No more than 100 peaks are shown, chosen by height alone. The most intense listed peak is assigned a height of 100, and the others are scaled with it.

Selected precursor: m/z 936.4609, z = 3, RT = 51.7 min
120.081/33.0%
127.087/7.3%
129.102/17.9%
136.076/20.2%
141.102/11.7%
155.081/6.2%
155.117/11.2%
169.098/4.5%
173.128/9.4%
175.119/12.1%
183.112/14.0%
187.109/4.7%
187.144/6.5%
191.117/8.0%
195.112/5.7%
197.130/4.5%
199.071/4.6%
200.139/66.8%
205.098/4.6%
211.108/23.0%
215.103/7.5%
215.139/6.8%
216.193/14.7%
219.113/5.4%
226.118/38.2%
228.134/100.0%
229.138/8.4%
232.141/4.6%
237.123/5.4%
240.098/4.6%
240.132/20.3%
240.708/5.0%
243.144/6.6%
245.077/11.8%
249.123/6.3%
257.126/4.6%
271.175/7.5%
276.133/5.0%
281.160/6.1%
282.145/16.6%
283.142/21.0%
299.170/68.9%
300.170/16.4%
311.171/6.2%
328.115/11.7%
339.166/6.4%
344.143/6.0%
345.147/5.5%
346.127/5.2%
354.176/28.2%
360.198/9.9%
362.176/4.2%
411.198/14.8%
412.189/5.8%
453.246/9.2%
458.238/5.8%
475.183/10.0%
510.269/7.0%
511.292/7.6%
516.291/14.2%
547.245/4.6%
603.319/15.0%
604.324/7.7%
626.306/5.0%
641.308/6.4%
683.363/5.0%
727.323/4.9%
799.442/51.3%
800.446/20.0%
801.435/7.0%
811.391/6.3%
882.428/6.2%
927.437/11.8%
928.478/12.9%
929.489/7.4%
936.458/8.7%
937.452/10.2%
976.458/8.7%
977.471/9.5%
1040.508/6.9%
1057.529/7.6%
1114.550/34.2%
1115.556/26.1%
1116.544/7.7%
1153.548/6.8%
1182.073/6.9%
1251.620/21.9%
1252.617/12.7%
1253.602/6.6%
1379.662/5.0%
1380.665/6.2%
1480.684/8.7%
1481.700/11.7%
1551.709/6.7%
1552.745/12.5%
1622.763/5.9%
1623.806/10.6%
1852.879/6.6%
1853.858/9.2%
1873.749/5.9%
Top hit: NLAFGPQQVTEAATQHGEEPVSGVQGR (99%)
PTMs: none
Formula: C119H187N37O42
Precursor mass error: -0.9 ppm
Bonds covered: 16 of 26
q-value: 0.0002
Neutral mass: 2806.361 Da
Ion assignments: F immonium = 120.081, internal-GP-CO = 127.087, internal-GP = 155.081, internal-VS-H2O = 169.098, y1 = 175.119, internal-VS = 187.109, internal-AF-CO = 191.117, internal-PV = 197.130, a2 = 200.139, internal-FG = 205.098, b2-NH3 = 211.108, internal-AF = 219.113, internal-PQ = 226.118, b2 = 228.134, b2 M+1 = 229.138, y2 = 232.141, internal-QQ = 257.126, a3 = 271.175, internal-AFG = 276.133, b3-H2O = 281.160, b3-NH3 = 282.145, internal-GPQ = 283.142, b3 = 299.170, b3 M+1 = 300.170, internal-PQQ = 354.176, y3 = 360.198, internal-GPQQ = 411.198, internal-PQQV = 453.246, y5 = 516.291, y6 = 603.319, y6 M+1 = 604.324, y12++ = 626.306, y8 = 799.442, y8 M+1 = 800.446, y9 = 928.478, y9 M+1 = 929.489, prec+++ = 936.458, y20++ = 1040.508, y10 = 1057.529, y11 = 1114.550, y11 M+1 = 1115.556, y12 = 1251.620, y12 M+1 = 1252.617, y13 = 1379.662, y13 M+1 = 1380.665, y16 = 1622.763, y18 = 1852.879

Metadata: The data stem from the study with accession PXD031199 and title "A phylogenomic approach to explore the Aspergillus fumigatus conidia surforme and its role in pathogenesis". Recorded for this sample: material: conidial surface peptides (trypsin shaving); medium: potato dextrose agar. Digestion protease: trypsin. Acquired on Q Exactive HF.